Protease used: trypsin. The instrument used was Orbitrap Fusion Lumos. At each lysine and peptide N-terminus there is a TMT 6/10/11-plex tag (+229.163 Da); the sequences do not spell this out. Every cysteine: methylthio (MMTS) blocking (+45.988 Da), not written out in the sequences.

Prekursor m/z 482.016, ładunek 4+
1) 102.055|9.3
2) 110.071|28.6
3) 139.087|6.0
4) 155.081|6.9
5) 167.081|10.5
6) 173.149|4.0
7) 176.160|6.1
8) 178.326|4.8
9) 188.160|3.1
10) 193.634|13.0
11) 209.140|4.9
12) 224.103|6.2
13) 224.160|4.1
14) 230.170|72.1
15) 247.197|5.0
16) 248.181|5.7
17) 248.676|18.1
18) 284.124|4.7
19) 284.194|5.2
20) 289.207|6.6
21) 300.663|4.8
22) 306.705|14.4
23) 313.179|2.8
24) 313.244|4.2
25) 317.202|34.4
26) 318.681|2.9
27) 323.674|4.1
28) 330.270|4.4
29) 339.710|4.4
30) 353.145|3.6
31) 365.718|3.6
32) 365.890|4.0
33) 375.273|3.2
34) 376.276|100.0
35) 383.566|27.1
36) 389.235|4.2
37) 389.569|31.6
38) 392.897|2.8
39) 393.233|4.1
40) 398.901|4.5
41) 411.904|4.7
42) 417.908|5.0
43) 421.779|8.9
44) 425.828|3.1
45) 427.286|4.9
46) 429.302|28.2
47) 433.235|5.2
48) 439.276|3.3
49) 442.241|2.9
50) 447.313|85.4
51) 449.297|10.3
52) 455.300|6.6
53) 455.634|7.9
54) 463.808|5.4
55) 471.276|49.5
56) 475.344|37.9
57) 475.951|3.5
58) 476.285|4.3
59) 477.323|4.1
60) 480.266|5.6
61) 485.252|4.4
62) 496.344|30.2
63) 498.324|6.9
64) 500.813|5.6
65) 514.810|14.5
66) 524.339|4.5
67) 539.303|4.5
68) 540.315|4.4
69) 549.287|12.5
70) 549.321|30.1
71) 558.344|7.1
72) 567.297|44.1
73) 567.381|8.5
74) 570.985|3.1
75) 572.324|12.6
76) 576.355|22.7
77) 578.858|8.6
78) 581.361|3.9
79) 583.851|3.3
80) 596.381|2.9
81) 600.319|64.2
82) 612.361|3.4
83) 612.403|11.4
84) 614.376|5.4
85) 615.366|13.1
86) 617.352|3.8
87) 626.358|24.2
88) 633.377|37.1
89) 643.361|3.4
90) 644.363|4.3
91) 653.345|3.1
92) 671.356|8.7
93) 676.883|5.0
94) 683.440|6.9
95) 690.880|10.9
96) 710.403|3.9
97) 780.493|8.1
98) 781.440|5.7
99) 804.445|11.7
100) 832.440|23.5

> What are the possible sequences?
SPGEAKS[+79.9663]PGEAK (prob. 99%)

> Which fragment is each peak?
376.28 (y1) | 447.31 (y2) | 230.17 (intact tag) | 600.32 (b4) | 471.28 (b3) | 633.38 (y4) | 317.20 (b1) | 549.32 (b7-H3PO4²⁺) | 429.30 (y2-H2O) | 626.36 (b9-H3PO4²⁺) | 576.36 (y3) | 514.81 (b6²⁺) | 615.37 (y4-H2O) | 572.32 (a4) | 690.88 (b10-H3PO4²⁺) | 102.06 (E immonium) | 671.36 (b5) | 578.86 (y7-H3PO4²⁺) | 558.34 (y3-H2O) | 155.08 (int PG) | 289.21 (a1) | 614.38 (y8-H3PO4²⁺) | 284.12 (int PGE) | 224.16 (y2²⁺) | 365.72 (y5²⁺) | 643.36 (a5) | 653.35 (b5-H2O)

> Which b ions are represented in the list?
b1, b3, b4, b5 and b6.

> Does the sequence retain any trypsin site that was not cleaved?
1; cleavage was missed after K6.

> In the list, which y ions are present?
y1, y2, y3, y4 and y5.